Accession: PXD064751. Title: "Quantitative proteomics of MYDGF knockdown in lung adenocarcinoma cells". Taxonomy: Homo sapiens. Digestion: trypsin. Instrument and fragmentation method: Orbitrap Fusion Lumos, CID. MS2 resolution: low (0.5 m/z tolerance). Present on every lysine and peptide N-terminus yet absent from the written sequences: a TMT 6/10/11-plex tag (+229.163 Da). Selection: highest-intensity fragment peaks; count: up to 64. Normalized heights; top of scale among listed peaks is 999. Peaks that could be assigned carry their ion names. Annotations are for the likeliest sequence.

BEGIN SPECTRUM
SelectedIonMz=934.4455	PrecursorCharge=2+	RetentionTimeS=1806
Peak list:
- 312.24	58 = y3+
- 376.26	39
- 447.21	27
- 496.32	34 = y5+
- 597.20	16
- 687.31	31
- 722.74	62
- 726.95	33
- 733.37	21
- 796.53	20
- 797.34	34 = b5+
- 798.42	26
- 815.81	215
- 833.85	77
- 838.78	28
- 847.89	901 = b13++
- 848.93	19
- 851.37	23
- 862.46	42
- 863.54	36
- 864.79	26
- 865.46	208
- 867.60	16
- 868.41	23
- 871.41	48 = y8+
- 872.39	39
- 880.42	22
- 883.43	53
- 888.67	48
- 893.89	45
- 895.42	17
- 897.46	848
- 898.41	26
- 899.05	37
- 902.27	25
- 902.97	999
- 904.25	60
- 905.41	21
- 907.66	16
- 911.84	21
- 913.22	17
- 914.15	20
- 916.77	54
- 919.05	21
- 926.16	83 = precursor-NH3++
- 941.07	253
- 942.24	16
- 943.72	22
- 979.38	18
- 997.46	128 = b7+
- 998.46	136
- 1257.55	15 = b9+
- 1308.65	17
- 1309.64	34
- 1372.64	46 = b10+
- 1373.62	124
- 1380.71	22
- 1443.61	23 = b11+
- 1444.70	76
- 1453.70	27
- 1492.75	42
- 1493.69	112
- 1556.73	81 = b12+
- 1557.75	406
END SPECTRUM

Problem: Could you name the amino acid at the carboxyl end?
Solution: That is glycine (G).

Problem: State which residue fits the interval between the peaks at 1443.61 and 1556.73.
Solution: The two peaks differ by 113.12; this matches leucine or isoleucine (L/I), residue mass 113.08.

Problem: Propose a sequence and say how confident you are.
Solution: M[Oxidation]GYAEEAPYDAIHVG
Conf.: 99%
Alternatives: -

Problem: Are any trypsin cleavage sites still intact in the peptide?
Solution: None.

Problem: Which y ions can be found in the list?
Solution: y3, y5 and y8.

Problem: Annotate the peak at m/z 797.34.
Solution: Identity of m/z 797.34: b5+ - the first 5 residues (MGYAE), charge 1+.